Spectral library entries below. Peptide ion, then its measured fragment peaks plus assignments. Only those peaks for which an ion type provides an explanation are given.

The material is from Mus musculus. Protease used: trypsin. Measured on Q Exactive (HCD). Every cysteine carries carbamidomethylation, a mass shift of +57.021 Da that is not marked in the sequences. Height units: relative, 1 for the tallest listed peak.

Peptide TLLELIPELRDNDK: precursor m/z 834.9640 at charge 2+
986.492 1.000 (y8)
570.351 0.266 (b5)
1099.577 0.244 (y9)
215.140 0.243 (b2)
457.267 0.236 (b4)
187.144 0.196 (a2)
356.220 0.148 (LLE internal)
1212.657 0.140 (y10)
439.256 0.129 (b4-H2O)
1341.708 0.128 (y11)
328.224 0.125 (b3)
552.342 0.122 (b5-H2O)
243.134 0.111 (LE internal)
727.896 0.086 (y12(2+))
147.113 0.078 (y1)
542.354 0.076 (a5)
760.396 0.074 (y6)
1454.786 0.072 (y12)
683.434 0.070 (b6)
129.102 0.062 (y1-H2O)
493.753 0.047 (y8(2+))
310.214 0.034 (b3-H2O)
130.087 0.034 (y1-NH3)
Confidence: secure, 99%

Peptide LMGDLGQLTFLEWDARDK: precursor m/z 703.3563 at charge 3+
932.467 1.000 (y16(2+))
217.137 0.765 (a2)
790.395 0.556 (y6)
789.905 0.359 (y13(2+))
1280.630 0.342 (y10)
1179.577 0.262 (y9)
919.424 0.257 (y7)
489.280 0.240 (y4)
1032.515 0.237 (y8)
846.440 0.236 (y14(2+))
997.996 0.212 (y17(2+))
1393.717 0.211 (y11)
245.133 0.164 (b2)
299.171 0.159 (LGQ internal)
923.967 0.154 (b16(2+))
604.307 0.146 (y5)
304.097 0.103 (MGD internal)
697.359 0.102 (y11(2+))
752.390 0.093 (y12-H2O(2+))
147.113 0.090 (y1)
286.139 0.083 (GDL internal)
903.968 0.070 (y15(2+))
417.184 0.051 (b4)
186.088 0.047 (GQ internal)
215.139 0.046 (LT internal)
197.129 0.040 (LT-H2O internal)
923.456 0.037 (y16-H2O(2+))
989.479 0.035 (y17-NH3(2+))
781.394 0.034 (y13-NH3(2+))
761.384 0.034 (y12(2+))
159.092 0.034 (immonium W)
590.293 0.032 (y9(2+))
Confidence: secure, 99%

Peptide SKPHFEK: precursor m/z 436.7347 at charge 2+
129.103 1.000 (y1-H2O)
657.338 0.185 (y5)
216.135 0.162 (b2)
147.113 0.113 (y1)
329.172 0.101 (y5(2+))
84.082 0.100 (immonium K-NH3)
423.225 0.084 (y3)
130.087 0.065 (y1-NH3)
198.124 0.060 (b2-H2O)
110.072 0.038 (immonium H)
511.233 0.035 (PHFE internal)
543.255 0.029 (y4-NH3)
382.188 0.026 (PHF internal)
560.286 0.023 (y4)
199.109 0.017 (b2-NH3)
70.066 0.017 (immonium P)
639.326 0.015 (y5-H2O)
276.157 0.013 (y2)
258.146 0.010 (y2-H2O)
393.218 0.010 (y6(2+))
Confidence: secure, 99%

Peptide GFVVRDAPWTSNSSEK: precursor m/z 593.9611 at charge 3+
752.343 1.000 (y7)
177.103 0.991 (a2)
745.401 0.855 (b7)
788.396 0.825 (y14(2+))
651.296 0.742 (y6)
738.859 0.521 (y13(2+))
205.098 0.323 (b2)
938.422 0.308 (y8)
674.364 0.251 (b6)
129.103 0.237 (y1-H2O)
564.260 0.231 (y5)
147.113 0.229 (y1)
717.408 0.205 (a7)
1028.532 0.198 (b9)
284.141 0.174 (PW internal)
450.220 0.171 (y4)
518.241 0.160 (y9(2+))
779.885 0.158 (y14-NH3(2+))
1000.535 0.156 (a9)
1035.475 0.155 (y9)
421.731 0.125 (b8(2+))
130.086 0.122 (y1-NH3)
363.187 0.119 (y3)
256.146 0.116 (PW-CO internal)
276.155 0.114 (y2)
304.167 0.105 (b3)
779.388 0.102 (y14-H2O(2+))
689.322 0.101 (y12(2+))
734.334 0.100 (y7-H2O)
824.439 0.097 (b8-H2O)
258.145 0.084 (y2-H2O)
159.093 0.083 (immonium W)
373.207 0.068 (b7(2+))
565.288 0.065 (b10(2+))
Confidence: secure, 99%